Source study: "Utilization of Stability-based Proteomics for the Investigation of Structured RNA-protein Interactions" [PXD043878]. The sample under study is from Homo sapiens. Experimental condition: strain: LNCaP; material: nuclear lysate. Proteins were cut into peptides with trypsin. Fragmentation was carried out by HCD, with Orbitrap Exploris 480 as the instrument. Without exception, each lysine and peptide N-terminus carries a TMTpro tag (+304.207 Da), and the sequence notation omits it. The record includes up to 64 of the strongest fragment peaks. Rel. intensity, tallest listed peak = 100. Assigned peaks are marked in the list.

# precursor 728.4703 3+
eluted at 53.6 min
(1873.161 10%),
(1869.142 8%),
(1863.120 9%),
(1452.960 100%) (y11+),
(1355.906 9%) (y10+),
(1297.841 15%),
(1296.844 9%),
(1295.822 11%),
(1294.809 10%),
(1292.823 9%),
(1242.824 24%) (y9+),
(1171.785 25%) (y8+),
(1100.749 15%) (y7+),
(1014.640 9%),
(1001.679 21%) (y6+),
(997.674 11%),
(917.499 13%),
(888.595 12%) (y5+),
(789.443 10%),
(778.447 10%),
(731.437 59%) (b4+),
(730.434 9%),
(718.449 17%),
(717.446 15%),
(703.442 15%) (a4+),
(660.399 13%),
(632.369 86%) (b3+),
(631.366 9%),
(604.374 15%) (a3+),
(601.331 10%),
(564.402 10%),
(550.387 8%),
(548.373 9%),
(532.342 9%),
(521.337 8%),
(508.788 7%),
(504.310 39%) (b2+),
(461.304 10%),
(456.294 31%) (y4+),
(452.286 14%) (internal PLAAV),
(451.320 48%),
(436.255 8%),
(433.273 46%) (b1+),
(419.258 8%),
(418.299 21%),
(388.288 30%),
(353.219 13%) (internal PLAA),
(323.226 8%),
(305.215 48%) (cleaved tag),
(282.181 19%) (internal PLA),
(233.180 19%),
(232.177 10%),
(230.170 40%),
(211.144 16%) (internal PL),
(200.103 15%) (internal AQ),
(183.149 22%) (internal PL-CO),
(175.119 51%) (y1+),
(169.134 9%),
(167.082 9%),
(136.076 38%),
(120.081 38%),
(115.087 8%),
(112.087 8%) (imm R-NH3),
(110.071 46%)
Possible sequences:
#1 QAQVPLAAVIKPLAR - confident
Modifications: only the fixed ones | Chemical formula: C88[13C]14H177N23[15N]4O24 | Precursor error: +3.7 ppm | Explained intensity: 54% | From protein: Protein transport protein Sec24C (SEC24C, P53992) | Protein positions: 390-404 | Organism: Homo sapiens | Order taken from the database: P12-A14